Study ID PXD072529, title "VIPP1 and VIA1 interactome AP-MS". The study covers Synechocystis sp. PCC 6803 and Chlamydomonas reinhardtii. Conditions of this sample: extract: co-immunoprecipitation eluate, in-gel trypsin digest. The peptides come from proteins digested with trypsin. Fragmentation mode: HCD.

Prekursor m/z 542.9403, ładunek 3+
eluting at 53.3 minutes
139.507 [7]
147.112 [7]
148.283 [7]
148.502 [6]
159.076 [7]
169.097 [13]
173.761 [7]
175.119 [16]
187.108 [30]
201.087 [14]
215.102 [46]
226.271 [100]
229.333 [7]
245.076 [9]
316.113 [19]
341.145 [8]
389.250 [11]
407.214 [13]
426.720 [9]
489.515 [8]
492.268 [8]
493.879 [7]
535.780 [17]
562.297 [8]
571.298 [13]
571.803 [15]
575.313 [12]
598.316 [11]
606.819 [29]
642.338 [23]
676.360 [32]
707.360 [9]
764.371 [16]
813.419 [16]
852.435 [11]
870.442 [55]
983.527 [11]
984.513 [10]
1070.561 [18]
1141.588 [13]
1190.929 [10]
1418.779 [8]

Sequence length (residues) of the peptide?
It has 16 residues.

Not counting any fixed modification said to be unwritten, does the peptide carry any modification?
Nope.

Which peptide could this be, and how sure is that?
VDEAAASLGHTADTLR
Assignment confidence: almost certain, 99%

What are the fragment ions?
159.076 int AS | 175.119 y1 | 187.108 a2 | 201.087 int EA | 215.102 b2 | 245.076 int DE | 316.113 int DEA | 389.250 y3 | 407.214 y7++ | 426.720 y8-H2O++ | 492.268 y9++ | 535.780 y10++ | 562.297 y11-H2O++ | 571.298 y11++ | 571.803 y11++ isotope | 575.313 y5 | 606.819 y12++ | 642.338 y13++ | 676.360 y6 | 764.371 y15++ | 813.419 y7 | 852.435 y8-H2O | 870.442 y8 | 983.527 y9 | 1070.561 y10 | 1141.588 y11

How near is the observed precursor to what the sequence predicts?
The mass error is -1.1 ppm, as the calculated m/z is 542.9409.